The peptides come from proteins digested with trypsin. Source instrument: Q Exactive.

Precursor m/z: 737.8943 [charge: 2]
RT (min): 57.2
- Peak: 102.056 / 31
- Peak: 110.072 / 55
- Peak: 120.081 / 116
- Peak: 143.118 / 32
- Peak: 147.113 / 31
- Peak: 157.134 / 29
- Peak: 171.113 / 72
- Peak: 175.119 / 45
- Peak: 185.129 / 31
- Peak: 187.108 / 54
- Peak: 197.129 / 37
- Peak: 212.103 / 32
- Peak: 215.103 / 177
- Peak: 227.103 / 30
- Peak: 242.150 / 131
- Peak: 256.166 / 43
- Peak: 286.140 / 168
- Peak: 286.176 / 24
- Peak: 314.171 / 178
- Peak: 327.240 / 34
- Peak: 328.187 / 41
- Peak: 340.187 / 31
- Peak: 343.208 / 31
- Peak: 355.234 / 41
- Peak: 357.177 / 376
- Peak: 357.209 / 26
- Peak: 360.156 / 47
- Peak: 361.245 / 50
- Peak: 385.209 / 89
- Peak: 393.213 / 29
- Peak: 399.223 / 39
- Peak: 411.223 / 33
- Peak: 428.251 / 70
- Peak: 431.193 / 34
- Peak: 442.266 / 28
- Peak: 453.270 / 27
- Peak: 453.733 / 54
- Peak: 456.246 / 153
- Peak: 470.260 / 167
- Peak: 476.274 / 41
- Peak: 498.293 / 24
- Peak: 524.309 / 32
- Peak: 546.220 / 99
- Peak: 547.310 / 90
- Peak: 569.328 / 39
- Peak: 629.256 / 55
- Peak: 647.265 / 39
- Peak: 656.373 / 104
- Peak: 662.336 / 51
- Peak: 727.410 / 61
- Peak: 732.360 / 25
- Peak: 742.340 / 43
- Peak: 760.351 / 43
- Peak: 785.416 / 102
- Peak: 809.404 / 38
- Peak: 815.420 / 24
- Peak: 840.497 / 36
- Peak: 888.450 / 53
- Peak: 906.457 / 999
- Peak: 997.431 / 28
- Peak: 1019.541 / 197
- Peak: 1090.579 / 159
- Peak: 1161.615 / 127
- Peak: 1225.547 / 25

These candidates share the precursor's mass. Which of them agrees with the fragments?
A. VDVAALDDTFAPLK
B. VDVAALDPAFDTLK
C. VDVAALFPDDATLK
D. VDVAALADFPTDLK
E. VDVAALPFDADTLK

Candidate E.

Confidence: high, 99%
Peak labels:
y8+ 906.457
internal-DVAA 357.177
y9+ 1019.541
b3+ 314.171
b2+ 215.103
internal-DVA 286.140
y10+ 1090.579
b5+ 456.246
internal-VAA 242.150
y11+ 1161.615
imm F 120.081
internal-PFDAD 546.220
y5+ 547.310
b4+ 385.209
internal-VA 171.113
a5+ 428.251
a2+ 187.108
y8++ 453.733
y8-H2O+ 888.450
y6+ 662.336
y3+ 361.245
internal-PFD 360.156
internal-AAL 256.166
internal-VAAL 355.234
y4+ 476.274
internal-PFDADT 647.265
b6+ 569.328
y7+ 809.404
internal-PFDA 431.193
internal-VA-CO 143.118
internal-AL 185.129
y1+ 147.113
internal-AL-CO 157.134
a4+ 357.209
a3+ 286.176